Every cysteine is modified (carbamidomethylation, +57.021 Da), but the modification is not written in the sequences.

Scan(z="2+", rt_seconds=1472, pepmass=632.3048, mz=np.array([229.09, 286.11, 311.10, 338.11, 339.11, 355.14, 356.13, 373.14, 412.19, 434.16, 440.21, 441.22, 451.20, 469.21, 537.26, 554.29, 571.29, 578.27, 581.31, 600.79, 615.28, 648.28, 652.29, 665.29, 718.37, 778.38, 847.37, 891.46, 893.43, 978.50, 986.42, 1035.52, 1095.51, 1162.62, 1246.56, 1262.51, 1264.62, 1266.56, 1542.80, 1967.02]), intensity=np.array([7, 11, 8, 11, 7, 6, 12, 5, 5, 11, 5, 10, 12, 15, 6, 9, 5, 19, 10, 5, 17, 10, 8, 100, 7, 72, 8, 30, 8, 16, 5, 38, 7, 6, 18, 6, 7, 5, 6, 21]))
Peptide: NNGSLISMENGK, 0.99
Modified residues: none
Precursor mass error: +2.0 ppm
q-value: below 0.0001
Observed mass: 1262.595 Da
Residues whose order the peaks leave open: M8-K12
Peak labels:
- y5, 578.27
- y6 +S, 665.29
- y7 +I, 778.38
- y8 +L, 891.46
- y9 +S, 978.50
- y10 +G, 1035.52
- b2 +NN, 229.09
- b3 +G, 286.11
- b4 +S, 373.14
- y6-NH3, 648.28
- b4-H2O, 355.14
- b5-NH3, 469.21
- b6-H2O, 581.31

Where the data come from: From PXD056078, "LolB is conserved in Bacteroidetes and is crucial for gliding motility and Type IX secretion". Organism of origin: Flavobacterium johnsoniae. Protein cleavage by trypsin. The instrument in this experiment was timsTOF Pro.